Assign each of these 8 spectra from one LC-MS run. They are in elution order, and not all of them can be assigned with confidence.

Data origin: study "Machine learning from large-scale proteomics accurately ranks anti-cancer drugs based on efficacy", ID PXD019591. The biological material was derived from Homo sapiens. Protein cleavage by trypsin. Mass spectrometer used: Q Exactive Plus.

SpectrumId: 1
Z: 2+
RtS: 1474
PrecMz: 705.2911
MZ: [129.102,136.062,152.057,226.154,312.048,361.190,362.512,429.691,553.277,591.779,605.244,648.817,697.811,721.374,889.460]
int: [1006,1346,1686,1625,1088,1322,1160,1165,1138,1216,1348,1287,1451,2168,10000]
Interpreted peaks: 226.15 = b2
Interpretation: KPS(ph)EEEY(ph)VIR
Est. probability: 0.60
Other possibilities: none close

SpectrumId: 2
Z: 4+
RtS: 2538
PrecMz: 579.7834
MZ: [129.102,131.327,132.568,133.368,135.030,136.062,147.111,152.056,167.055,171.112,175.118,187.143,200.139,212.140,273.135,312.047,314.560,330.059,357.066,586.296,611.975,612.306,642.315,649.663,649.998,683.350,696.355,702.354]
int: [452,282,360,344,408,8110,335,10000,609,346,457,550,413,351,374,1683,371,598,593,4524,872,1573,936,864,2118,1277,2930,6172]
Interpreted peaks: 586.30 = y10^2+, 642.32 = y6, 175.12 = y1, 273.14 = y5^2+, 171.11 = b2
Interpretation: IGTLQDRPPS(ph)PFREPPGSER
Est. probability: 0.70
Other possibilities: IGT(ph)LQDRPPSPFREPPGSER (confidence 0.20)
Same sequence; the site is what is uncertain.

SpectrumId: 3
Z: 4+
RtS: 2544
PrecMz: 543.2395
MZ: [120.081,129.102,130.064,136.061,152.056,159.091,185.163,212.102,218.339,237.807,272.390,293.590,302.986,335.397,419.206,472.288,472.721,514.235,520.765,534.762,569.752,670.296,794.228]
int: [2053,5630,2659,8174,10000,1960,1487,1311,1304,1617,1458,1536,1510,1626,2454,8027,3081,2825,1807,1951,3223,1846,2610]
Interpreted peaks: 472.29 = y4, 472.72 = y8^2+, 514.24 = y9-98^2+, 159.09 = imm W
Interpretation: KLSSWDQAET(ph)PGHT(ph)PSLR
Est. probability: 0.50
Other possibilities: none close

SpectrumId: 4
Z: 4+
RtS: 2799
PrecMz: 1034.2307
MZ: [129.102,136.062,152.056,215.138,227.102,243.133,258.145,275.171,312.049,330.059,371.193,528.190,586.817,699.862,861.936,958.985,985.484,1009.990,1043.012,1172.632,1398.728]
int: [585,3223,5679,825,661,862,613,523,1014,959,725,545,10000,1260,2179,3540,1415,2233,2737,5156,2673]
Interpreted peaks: 586.82 = y10^2+, 1172.63 = y10, 958.99 = y18-98^2+, 1398.73 = y12, 861.94 = y16-98^2+, 699.86 = y12^2+, 243.13 = b2, 215.14 = a2, 371.19 = b3, 227.10 = internal-PE, 258.15 = y2-17, 129.10 = y1-18, 275.17 = y2
Interpretation: LEQPEEDKYS(ph)KPTAPAPSAPPS(ph)PSAPEPPKADLFEQK
Est. probability: 0.15
Other possibilities: LEQPEEDKY(ph)SKPTAPAPSAPPS(ph)PSAPEPPKADLFEQK (confidence 0.10); LEQPEEDKYSKPT(ph)APAPSAPPS(ph)PSAPEPPKADLFEQK (confidence 0.10); LEQPEEDKYSKPTAPAPS(ph)APPS(ph)PSAPEPPKADLFEQK (confidence 0.10)
Same sequence; the site is what is uncertain.

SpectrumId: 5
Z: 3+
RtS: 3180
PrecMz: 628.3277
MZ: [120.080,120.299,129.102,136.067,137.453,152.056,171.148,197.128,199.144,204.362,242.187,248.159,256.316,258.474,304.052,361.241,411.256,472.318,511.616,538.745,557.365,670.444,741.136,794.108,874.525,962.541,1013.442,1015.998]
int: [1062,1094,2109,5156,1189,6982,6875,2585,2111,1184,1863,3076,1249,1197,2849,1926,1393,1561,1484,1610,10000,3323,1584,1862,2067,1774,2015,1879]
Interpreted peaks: 557.37 = y5, 171.15 = a2, 670.44 = y6, 248.16 = y2, 199.14 = b2, 129.10 = y1-18, 361.24 = y3, 411.26 = y8-17^2+
Interpretation: VVIKS(ph)EAAS(ph)PALPVITK
Est. probability: 0.90
Other possibilities: none close

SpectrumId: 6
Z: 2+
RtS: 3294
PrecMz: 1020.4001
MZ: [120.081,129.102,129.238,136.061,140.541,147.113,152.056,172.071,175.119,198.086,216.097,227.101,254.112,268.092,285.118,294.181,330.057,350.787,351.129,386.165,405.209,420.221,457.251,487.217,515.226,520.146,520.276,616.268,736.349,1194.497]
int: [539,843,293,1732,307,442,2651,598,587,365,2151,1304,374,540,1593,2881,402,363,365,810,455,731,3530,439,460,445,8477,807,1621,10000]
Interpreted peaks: 1194.50 = y10, 520.28 = y4, 294.18 = y2, 216.10 = b2, 736.35 = y6, 285.12 = b3-98, 227.10 = internal-EP, 129.10 = y1-18, 386.17 = b4-98, 120.08 = imm F, 405.21 = y3-18, 147.11 = y1, 487.22 = b5-98, 198.09 = b2-18
Interpretation: SQS(ph)TTFNPDDMSEPEFK
Est. probability: 0.65
Other possibilities: SQSTT(ph)FNPDDMSEPEFK (confidence 0.20); SQST(ph)TFNPDDMSEPEFK (confidence 0.10)
Same sequence; the site is what is uncertain.

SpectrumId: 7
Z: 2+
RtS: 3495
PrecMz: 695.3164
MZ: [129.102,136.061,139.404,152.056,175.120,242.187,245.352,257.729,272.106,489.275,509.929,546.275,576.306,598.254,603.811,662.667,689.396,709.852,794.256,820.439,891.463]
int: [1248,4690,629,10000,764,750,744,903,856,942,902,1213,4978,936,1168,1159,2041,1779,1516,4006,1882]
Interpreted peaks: 576.31 = y6, 820.44 = y8, 689.40 = y7, 891.46 = y9, 546.28 = y11-98^2+, 489.28 = y5, 175.12 = y1
Interpretation: LSS(ph)MAMISGLSGR
Est. probability: 0.75
Other possibilities: LS(ph)SMAMISGLSGR (confidence 0.25)
Same sequence; the site is what is uncertain.

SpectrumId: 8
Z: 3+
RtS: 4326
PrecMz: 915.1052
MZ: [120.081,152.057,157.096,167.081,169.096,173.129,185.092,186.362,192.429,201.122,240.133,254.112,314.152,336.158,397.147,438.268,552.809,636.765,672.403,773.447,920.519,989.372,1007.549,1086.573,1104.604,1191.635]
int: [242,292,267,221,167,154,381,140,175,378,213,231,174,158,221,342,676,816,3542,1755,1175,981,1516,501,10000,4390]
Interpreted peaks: 1104.60 = y10, 1191.64 = y11, 672.40 = y6, 773.45 = y7, 1007.55 = y9, 920.52 = y8, 989.37 = b11-18, 552.81 = y10^2+, 185.09 = internal-SP, 201.12 = internal-SI, 157.10 = internal-SP-28, 120.08 = imm F, 167.08 = internal-SP-18, 240.13 = internal-APA, 169.10 = internal-PA, 336.16 = internal-SFT, 173.13 = internal-SI-28
Interpretation: GNSSS(ph)PAPAASITSMLSPSFTPTSVIR
Est. probability: 0.35
Other possibilities: GNSS(ph)SPAPAASITSMLSPSFTPTSVIR (confidence 0.10); GNS(ph)SSPAPAASITSMLSPSFTPTSVIR (confidence 0.10)
Same sequence; the site is what is uncertain.